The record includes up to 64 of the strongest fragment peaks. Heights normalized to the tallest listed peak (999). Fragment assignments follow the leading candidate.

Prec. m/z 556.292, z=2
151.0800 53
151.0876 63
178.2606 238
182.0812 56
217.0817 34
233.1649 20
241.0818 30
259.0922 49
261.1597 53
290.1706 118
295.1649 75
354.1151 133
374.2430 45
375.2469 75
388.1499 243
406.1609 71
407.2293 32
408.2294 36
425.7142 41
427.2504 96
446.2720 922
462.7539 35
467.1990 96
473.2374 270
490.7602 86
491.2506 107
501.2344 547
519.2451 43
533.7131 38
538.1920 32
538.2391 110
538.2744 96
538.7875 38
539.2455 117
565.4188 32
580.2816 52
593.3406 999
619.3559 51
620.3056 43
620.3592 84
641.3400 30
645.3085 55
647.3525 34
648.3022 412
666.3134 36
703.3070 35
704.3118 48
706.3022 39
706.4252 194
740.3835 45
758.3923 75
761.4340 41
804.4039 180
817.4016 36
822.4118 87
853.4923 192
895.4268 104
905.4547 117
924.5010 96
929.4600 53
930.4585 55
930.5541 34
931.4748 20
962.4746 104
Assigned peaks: y3 +TGL (290.17); y4 +R (446.27); y5 +F (593.34); y6 +L (706.43); y7 +F (853.49); y7++ (427.25); b2 +EE (259.09); b3 +F (406.16); b4 +L (519.25); b5 +F (666.31); b6 +R (822.41); b2-H2O (241.08); b3-H2O (388.15); b4-H2O (501.23); b5-H2O (648.30); b6-H2O (804.40); b7-H2O (905.45); b8-H2O (962.47); a4 (491.25); internal FL-CO (233.16); internal FL (261.16); internal FLF (408.23)
Leading candidate: EEFLFRTGL
Assignment confidence: near certain
Other possibilities: -
Modified residues: none
Elemental formula: C52H78N12O15
Intensity explained: 62%
Cleavages seen: 5 of 8
Protein's organism: Homo sapiens
Observed mass: 1110.569 Da
Order not fixed by the main ion series: T7-L9

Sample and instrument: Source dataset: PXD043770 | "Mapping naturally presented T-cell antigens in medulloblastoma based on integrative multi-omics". Source species: Homo sapiens. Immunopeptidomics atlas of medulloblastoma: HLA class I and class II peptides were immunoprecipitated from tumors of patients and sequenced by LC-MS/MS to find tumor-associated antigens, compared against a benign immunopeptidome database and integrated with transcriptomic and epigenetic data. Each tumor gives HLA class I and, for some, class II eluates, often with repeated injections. The peptides were not produced by a protease digestion step. Acquisition: CID on Orbitrap Fusion Lumos.